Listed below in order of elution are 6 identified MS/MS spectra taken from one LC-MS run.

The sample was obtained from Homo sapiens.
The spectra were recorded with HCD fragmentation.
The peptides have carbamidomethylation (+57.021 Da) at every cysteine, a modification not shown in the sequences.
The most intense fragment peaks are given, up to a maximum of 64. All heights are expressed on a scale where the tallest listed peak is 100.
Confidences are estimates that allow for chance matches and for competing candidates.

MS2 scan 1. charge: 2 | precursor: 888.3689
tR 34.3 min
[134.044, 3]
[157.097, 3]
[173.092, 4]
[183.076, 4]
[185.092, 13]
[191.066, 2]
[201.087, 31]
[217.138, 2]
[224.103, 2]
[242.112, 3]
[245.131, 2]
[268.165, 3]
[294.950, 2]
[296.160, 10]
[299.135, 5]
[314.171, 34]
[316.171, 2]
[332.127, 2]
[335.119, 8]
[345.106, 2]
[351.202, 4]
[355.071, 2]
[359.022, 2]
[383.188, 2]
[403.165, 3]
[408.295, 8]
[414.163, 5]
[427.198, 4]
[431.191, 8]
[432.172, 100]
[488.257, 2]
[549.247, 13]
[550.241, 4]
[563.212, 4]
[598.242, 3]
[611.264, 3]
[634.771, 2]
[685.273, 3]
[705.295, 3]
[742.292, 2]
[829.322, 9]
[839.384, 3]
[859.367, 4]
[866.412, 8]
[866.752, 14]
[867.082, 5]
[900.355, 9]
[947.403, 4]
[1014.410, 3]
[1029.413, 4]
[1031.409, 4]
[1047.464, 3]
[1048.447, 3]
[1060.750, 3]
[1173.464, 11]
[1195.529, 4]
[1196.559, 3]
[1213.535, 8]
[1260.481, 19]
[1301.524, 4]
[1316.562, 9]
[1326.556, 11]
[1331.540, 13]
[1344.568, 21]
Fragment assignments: 134.044 (y1); 157.097 (internal-PS-CO); 173.092 (a2); 183.076 (b2-H2O); 185.092 (internal-PS); 191.066 (y2); 201.087 (b2); 217.138 (internal-LM-CO); 224.103 (internal-PSG-H2O); 242.112 (internal-PSG); 245.131 (internal-LM); 296.160 (b3-H2O); 299.135 (internal-PSGG); 314.171 (b3); 316.171 (internal-ALM); 335.119 (y4); 414.163 (y5-H2O); 427.198 (b4-H2O); 432.172 (y5); 563.212 (y6); 1029.413 (y11); 1173.464 (y13); 1195.529 (b13-H2O); 1213.535 (b13); 1260.481 (y14); 1316.562 (a14); 1326.556 (b14-H2O); 1331.540 (y15); 1344.568 (b14)
Top hit: EALMASGSGGHNTMPSGGN[Deamidated] - secure
Mass error: -1.0 ppm | From protein: NCK-interacting protein with SH3 domain (NCKIPSD, Q9NZQ3) | Position in protein: 192-210 | Neutral mass: 1774.723 Da | Residues whose order the peaks leave open: E1-A2, G7-S8, G9-T13, S16-G17

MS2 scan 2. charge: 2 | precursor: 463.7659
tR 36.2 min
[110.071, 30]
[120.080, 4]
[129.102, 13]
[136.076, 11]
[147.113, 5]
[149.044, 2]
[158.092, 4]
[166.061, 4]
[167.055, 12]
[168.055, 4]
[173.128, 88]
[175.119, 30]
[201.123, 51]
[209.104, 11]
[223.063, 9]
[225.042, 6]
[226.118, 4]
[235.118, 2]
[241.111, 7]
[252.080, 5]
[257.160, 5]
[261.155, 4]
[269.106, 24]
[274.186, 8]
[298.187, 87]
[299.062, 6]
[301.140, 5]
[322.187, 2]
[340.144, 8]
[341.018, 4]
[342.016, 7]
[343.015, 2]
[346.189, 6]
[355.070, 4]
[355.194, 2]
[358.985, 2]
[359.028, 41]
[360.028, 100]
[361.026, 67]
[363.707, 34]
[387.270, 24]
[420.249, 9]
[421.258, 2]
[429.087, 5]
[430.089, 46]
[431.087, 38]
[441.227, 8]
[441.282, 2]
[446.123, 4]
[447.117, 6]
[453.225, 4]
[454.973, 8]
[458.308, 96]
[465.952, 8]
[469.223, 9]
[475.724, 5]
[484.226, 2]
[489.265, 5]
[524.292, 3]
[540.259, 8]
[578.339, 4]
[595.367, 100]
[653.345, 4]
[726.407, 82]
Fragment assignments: 110.071 (imm H); 158.092 (y1-NH3); 173.128 (a2); 175.119 (y1); 201.123 (b2); 209.104 (internal-HA); 241.111 (internal-MH-CO); 257.160 (y2-NH3); 269.106 (internal-MH); 274.186 (y2); 298.187 (y5(2+)); 322.187 (internal-HAI); 340.144 (internal-MHA); 355.194 (y6-NH3(2+)); 363.707 (y6(2+)); 387.270 (y3); 420.249 (y7(2+)); 421.258 (internal-HAIV); 441.227 (a4); 441.282 (y4-NH3); 453.225 (internal-LMHA); 458.308 (y4); 469.223 (b4); 540.259 (b5); 578.339 (y5-NH3); 595.367 (y5); 653.345 (b6); 726.407 (y6)
Top hit: SLMHAIVR - secure
Mass error: +0.5 ppm | From protein: NCK-interacting protein with SH3 domain (NCKIPSD, Q9NZQ3) | Position in protein: 662-669 | Neutral mass: 925.517 Da | Residues whose order the peaks leave open: none

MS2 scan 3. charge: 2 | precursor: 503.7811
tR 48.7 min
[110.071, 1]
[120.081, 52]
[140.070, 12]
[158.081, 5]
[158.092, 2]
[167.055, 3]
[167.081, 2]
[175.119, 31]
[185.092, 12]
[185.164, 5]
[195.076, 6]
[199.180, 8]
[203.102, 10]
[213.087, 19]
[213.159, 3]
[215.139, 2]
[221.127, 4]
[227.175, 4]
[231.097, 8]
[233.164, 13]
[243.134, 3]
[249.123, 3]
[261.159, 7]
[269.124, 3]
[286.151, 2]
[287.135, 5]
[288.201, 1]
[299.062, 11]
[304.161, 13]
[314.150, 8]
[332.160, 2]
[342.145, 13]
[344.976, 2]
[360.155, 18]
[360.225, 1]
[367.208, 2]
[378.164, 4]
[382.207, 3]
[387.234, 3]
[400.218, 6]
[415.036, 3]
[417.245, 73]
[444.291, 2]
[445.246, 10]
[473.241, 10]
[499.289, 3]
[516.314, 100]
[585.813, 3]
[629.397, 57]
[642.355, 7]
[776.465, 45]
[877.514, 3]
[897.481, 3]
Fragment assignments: 120.081 (imm F); 158.092 (y1-NH3); 175.119 (y1); 185.164 (internal-LV-CO); 203.102 (a2); 213.087 (b2-H2O); 213.159 (internal-LV); 215.139 (internal-LE-CO); 221.127 (internal-TF-CO); 231.097 (b2); 233.164 (internal-FL-CO); 243.134 (internal-LE); 249.123 (internal-TF); 261.159 (internal-FL); 286.151 (y2-H2O); 287.135 (y2-NH3); 304.161 (y2); 360.155 (b3-H2O); 360.225 (internal-FLV); 378.164 (b3); 400.218 (y3-NH3); 417.245 (y3); 473.241 (b4-H2O); 499.289 (y4-NH3); 516.314 (y4); 629.397 (y5); 776.465 (y6); 877.514 (y7)
Top hit: ETFLVLER - secure
Mass error: -1.8 ppm | From protein: NCK-interacting protein with SH3 domain (NCKIPSD, Q9NZQ3) | Position in protein: 22-29 | Neutral mass: 1005.548 Da | Residues whose order the peaks leave open: none

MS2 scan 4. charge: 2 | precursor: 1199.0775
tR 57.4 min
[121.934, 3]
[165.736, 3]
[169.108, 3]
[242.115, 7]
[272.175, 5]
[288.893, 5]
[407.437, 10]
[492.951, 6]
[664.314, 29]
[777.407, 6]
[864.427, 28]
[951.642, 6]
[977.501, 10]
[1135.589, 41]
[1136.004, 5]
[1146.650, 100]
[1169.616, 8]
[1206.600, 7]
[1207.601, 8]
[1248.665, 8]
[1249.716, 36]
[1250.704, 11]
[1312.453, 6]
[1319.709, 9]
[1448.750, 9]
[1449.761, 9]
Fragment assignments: 242.115 (b3-H2O); 664.314 (y6); 777.407 (y7); 864.427 (y8); 977.501 (y9); 1135.589 (y11); 1248.665 (y12); 1319.709 (y13); 1448.750 (y14); 1449.761 (y14+i)
Top hit: TGTTSASDDLEALGTLSLGTTEEK - probable
Mass error: -1.6 ppm | From protein: NCK-interacting protein with SH3 domain (NCKIPSD, Q9NZQ3) | Position in protein: 278-301 | Neutral mass: 2396.140 Da | Residues whose order the peaks leave open: T1-L10, G14-T15, G19-K24

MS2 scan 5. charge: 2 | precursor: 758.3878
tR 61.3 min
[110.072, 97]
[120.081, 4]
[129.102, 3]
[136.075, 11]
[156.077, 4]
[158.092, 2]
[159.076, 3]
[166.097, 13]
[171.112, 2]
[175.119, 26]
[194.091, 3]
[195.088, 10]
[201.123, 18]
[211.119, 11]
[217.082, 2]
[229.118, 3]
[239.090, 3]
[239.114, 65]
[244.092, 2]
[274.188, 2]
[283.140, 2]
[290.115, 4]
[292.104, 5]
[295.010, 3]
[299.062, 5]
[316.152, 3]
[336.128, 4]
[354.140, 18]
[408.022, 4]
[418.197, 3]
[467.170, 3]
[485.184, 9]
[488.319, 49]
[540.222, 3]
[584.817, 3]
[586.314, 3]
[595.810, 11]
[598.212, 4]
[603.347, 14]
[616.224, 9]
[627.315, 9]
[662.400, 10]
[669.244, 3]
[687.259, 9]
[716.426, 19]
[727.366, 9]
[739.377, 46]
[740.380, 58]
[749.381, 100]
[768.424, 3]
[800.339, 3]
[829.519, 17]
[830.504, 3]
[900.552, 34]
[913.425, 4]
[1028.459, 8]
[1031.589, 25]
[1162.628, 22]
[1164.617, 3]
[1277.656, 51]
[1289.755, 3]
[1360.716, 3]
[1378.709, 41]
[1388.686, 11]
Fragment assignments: 110.072 (imm H); 158.092 (y1-NH3); 175.119 (y1); 201.123 (internal-TV); 211.119 (a2); 217.082 (internal-TD); 229.118 (internal-ID); 239.114 (b2); 274.188 (y2); 336.128 (b3-H2O); 354.140 (b3); 467.170 (b4-H2O); 485.184 (b4); 488.319 (y4); 586.314 (y5-NH3); 598.212 (b5-H2O); 603.347 (y5); 616.224 (b5); 669.244 (b6-H2O); 687.259 (b6); 716.426 (y6); 749.381 (precursor-H2O(2+)); 800.339 (b7); 829.519 (y7); 900.552 (y8); 913.425 (b8); 1028.459 (b9); 1031.589 (y9); 1162.628 (y10); 1277.656 (y11); 1360.716 (y12-H2O); 1378.709 (y12)
Top hit: HTDMMALIDITVR - secure
Mass error: +1.7 ppm | From protein: NCK-interacting protein with SH3 domain (NCKIPSD, Q9NZQ3) | Position in protein: 633-645 | Neutral mass: 1514.761 Da | Residues whose order the peaks leave open: I10-T11

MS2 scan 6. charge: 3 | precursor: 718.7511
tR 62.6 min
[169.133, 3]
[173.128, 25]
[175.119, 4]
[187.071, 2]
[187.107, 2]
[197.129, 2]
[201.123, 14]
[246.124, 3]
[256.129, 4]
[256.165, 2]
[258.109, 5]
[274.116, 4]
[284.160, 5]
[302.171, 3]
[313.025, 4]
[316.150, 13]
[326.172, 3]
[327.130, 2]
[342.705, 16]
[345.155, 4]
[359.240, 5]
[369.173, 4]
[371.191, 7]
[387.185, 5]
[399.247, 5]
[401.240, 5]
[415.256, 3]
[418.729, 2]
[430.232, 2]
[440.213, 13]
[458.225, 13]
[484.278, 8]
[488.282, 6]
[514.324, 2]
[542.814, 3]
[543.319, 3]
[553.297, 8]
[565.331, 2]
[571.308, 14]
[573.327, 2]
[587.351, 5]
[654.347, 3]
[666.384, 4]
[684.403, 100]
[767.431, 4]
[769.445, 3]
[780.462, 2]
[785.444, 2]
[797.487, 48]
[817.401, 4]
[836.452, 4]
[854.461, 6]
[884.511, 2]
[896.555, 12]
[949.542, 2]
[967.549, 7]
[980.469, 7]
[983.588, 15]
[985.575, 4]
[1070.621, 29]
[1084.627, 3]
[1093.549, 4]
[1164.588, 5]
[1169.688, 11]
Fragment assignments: 169.133 (internal-PV-CO); 173.128 (a2); 175.119 (y1); 187.071 (internal-DA); 187.107 (internal-VS); 197.129 (internal-PV); 201.123 (b2); 256.165 (internal-AAI); 258.109 (internal-DAA); 284.160 (internal-IST-H2O); 302.171 (internal-IST); 316.150 (b3); 326.172 (internal-PVE); 342.705 (y6(2+)); 359.240 (y3); 369.173 (b4-H2O); 371.191 (internal-LDAA); 387.185 (b4); 399.247 (y7(2+)); 401.240 (internal-STLV); 415.256 (internal-IIST); 430.232 (a5); 440.213 (b5-H2O); 458.225 (b5); 488.282 (y4); 553.297 (b6-H2O); 571.308 (b6); 587.351 (y5); 666.384 (b7-H2O); 780.462 (y7-NH3); 797.487 (y7); 854.461 (b9-H2O); 896.555 (y8); 967.549 (b10-H2O); 983.588 (y9); 1070.621 (y10); 1084.627 (b11); 1169.688 (y11)
Top hit: SLDAAIISTLVSSVLPVELAR - secure
Mass error: +0.3 ppm | From protein: NCK-interacting protein with SH3 domain (NCKIPSD, Q9NZQ3) | Position in protein: 469-489 | Neutral mass: 2153.231 Da | Residues whose order the peaks leave open: S1-L2, I7-L10, L19-A20
Looks chimeric with: SWALYEDEGVIR, charge 2, m/z 719.35; its peaks: 274.116 (b2); 345.155 (b3); 817.401 (y7); 980.469 (y8); 1093.549 (y9); 1164.588 (y10)